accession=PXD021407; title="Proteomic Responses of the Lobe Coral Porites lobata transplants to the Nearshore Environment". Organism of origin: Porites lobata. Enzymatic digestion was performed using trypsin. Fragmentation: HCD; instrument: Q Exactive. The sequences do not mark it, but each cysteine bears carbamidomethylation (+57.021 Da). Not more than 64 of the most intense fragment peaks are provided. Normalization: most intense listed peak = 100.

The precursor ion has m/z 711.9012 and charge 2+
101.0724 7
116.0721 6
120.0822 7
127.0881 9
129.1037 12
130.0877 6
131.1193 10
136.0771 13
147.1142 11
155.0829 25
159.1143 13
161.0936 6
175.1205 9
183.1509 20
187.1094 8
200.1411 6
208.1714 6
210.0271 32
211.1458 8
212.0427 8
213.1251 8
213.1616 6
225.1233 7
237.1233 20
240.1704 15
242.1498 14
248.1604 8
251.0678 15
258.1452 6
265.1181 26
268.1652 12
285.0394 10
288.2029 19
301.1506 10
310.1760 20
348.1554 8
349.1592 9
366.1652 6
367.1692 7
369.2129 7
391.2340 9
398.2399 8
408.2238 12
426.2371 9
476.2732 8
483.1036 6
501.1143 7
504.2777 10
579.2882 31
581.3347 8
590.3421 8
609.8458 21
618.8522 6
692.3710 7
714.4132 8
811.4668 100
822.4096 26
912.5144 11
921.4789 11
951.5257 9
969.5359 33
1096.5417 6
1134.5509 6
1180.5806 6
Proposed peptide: SVGPIGTPPITQQK
Estimated probability: 0.99
Elemental formula: C63H107N17O20 | Calculated monoisotopic mass: 1421.7878 Da | Error: +0.0 ppm | Matched intensity: 37% | Protein: Chitin-binding type-4 domain-containing protein (PLOB_00045826, A0ABN8N3R8) | Measured neutral mass: 1421.788 Da | Residues whose order the peaks leave open: S1-V2, P4-I5, P9-I10, T11-Q13
Identified fragments:
101.0724 7 imm Q
116.0721 6 none
120.0822 7 none
127.0881 9 none
129.1037 12 y1-18
130.0877 6 y1-17
131.1193 10 none
136.0771 13 none
147.1142 11 y1
155.0829 25 none
159.1143 13 a2
161.0936 6 none
175.1205 9 none
183.1509 20 none
187.1094 8 b2
200.1411 6 none
208.1714 6 none
210.0271 32 none
211.1458 8 none
212.0427 8 none
213.1251 8 none
213.1616 6 none
225.1233 7 none
237.1233 20 none
240.1704 15 none
242.1498 14 none
248.1604 8 none
251.0678 15 none
258.1452 6 y2-17
265.1181 26 none
268.1652 12 int GPI
285.0394 10 none
288.2029 19 none
301.1506 10 none
310.1760 20 none
348.1554 8 none
349.1592 9 none
366.1652 6 none
367.1692 7 none
369.2129 7 int PIGT
391.2340 9 none
398.2399 8 none
408.2238 12 none
426.2371 9 none
476.2732 8 y9-18(2+)
483.1036 6 none
501.1143 7 none
504.2777 10 y4
579.2882 31 none
581.3347 8 y11-18(2+)
590.3421 8 y11(2+)
609.8458 21 y12-18(2+)
618.8522 6 y12(2+)
692.3710 7 none
714.4132 8 y6
811.4668 100 y7
822.4096 26 none
912.5144 11 y8
921.4789 11 none
951.5257 9 y9-18
969.5359 33 y9
1096.5417 6 none
1134.5509 6 none
1180.5806 6 none